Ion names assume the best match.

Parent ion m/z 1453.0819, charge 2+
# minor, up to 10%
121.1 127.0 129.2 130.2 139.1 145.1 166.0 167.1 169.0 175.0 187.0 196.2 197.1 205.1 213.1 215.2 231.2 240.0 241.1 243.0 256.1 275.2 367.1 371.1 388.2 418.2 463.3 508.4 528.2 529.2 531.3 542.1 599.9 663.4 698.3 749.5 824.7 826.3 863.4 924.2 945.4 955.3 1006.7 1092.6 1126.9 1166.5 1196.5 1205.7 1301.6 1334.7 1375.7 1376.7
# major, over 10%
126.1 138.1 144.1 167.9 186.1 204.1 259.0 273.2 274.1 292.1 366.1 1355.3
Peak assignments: none
Interpretation: unknown
Observed mass: 2904.149 Da

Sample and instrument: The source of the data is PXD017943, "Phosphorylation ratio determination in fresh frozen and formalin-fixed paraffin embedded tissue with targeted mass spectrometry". Derived from Homo sapiens. Recorded for this sample: material: fresh frozen brain tissue; clinical group: normal brain. Spectrometer: Orbitrap Fusion Lumos. MS2 resolution: low (0.5 m/z tolerance).